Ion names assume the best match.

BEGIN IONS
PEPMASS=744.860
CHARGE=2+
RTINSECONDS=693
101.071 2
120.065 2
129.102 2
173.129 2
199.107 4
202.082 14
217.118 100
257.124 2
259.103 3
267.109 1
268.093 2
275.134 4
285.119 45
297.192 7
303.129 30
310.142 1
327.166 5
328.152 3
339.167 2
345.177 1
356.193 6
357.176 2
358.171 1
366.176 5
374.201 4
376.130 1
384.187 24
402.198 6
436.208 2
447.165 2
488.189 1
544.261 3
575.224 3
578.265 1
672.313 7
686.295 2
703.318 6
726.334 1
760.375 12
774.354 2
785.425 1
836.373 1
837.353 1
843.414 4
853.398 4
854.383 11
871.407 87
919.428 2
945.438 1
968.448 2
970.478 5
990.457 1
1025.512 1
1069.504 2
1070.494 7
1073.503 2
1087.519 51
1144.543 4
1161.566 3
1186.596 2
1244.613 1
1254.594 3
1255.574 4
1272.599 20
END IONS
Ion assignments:
  120.065 y1 +T
  217.118 y2 +P
  345.177 y3 +Q
  919.428 y8
  990.457 y9 +A
  1087.519 y10 +P
  544.261 y10++
  1186.596 y11 +V
  202.082 b2 +SN
  303.129 b3 +T
  402.198 b4 +V
  945.438 b9
  1073.503 b10 +Q
  1144.543 b11 +A
  1272.599 b12 +Q
  199.107 y2-H2O
  327.166 y3-H2O
  328.152 y3-NH3
  686.295 y6-H2O
  1069.504 y10-H2O
  1070.494 y10-NH3
  285.119 b3-H2O
  384.187 b4-H2O
  1254.594 b12-H2O
  1255.574 b12-NH3
  275.134 a3
  374.201 a4
  297.192 internal PAK
  376.130 internal SC[Carbamidomethyl]Q
  447.165 internal SC[Carbamidomethyl]QA
  488.189 internal C[Carbamidomethyl]QAQ
  672.313 internal PAKSC[Carbamidomethyl]Q
  101.071 imm. Q
Sequences that fit:
1) SNTVPAKSC[Carbamidomethyl]QAQPT (0.99)
Theoretical neutral mass: 1487.7038 Da
Intensity explained: 67%
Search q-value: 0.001
Source protein: Kappa-casein (CSN3, P02668)
Residues: 101-114
Neutral mass: 1487.705 Da
Order taken from the database: S1-N2, K7-C9

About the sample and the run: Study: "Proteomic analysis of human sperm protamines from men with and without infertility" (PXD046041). Sampled organism(s): Homo sapiens. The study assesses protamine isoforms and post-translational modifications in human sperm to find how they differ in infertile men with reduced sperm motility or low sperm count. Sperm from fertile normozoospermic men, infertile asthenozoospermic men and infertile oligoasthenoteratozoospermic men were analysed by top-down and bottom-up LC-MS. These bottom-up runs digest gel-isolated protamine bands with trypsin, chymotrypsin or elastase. Digestion of the proteins employed chymotrypsin. The experiment used Orbitrap Fusion Lumos as its mass spectrometer.